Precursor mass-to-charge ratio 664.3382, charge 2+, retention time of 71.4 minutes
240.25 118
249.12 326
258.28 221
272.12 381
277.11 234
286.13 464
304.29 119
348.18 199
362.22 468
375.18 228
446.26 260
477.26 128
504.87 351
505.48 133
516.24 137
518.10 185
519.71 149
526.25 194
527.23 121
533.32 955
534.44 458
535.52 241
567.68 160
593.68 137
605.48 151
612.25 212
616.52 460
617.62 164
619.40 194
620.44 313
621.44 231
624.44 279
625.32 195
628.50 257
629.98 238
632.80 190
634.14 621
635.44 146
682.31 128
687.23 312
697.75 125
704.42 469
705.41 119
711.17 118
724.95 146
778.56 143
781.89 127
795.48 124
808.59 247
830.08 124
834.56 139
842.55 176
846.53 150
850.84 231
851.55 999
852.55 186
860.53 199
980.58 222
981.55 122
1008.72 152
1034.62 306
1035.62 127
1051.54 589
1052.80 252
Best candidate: YLAEFK[Carbamyl]SAAER
Estimated confidence: 90%
Modifications: carbamylation on K6 | Chemical formula: C59H90N16O19 | Theoretical neutral mass: 1326.6568 Da | Precursor error: +3.8 ppm | Bond coverage: 8 of 10 | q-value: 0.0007 | Precursor neutral mass: 1326.662 Da | Residues whose order the peaks leave open: Y1-L2, E10-R11
Annotated peaks: 851.55 = y7+, 533.32 = y5+, 1051.54 = y9+, 704.42 = y6+, 534.44 = y5+ M+1, 249.12 = a2+, 624.44 = b5+, 446.26 = y4+, 277.11 = b2+, 375.18 = y3+, 980.58 = y8+, 348.18 = b3+, 852.55 = y7+ M+1, 516.24 = y5-NH3+, 477.26 = b4+, 795.48 = b6+, 981.55 = y8+ M+1, 304.29 = y2+, 705.41 = y6+ M+1

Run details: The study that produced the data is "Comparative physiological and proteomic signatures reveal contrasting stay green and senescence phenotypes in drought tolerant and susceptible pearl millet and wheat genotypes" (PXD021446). The study's record names Triticum aestivum and [Pennisetum] glaucum subsp. monodii. Sample details: extract: total protein, SDS-PAGE pre-fractionated, in-gel tryptic digest. The digestion used trypsin. For these measurements the instrument was LTQ Orbitrap Elite and fragmentation was done by CID. Fragment masses are of low resolution, good to about 0.5 m/z.